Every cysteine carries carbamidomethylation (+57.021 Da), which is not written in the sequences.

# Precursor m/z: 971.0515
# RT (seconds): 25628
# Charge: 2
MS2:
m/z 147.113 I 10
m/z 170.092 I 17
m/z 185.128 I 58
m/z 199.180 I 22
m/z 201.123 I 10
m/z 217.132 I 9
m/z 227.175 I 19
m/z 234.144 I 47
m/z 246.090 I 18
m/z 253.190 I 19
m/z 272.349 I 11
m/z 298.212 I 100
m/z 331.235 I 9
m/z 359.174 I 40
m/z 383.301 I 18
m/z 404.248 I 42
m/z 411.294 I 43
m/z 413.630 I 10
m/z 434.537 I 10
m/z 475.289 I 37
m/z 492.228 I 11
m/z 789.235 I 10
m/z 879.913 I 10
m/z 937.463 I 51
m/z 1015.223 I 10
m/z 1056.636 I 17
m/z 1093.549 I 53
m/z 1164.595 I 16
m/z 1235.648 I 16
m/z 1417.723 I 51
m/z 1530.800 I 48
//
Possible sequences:
  IAIIIDDMIDNLDLLLK (0.90)
Chemical formula: C88H153N19O27S; Intensity explained: 41%; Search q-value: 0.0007
Interpreted peaks:
147.113 y1
185.128 b2
298.212 b3
383.301 a4
411.294 b4
1056.636 y9
1417.723 y12
1530.800 y13

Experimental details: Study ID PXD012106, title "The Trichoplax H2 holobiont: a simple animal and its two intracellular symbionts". The sample under study is from Trichoplax sp. H2. Experimental condition: material: whole animals. enzyme=trypsin. Fragment spectra were generated by HCD and measured on Q Exactive.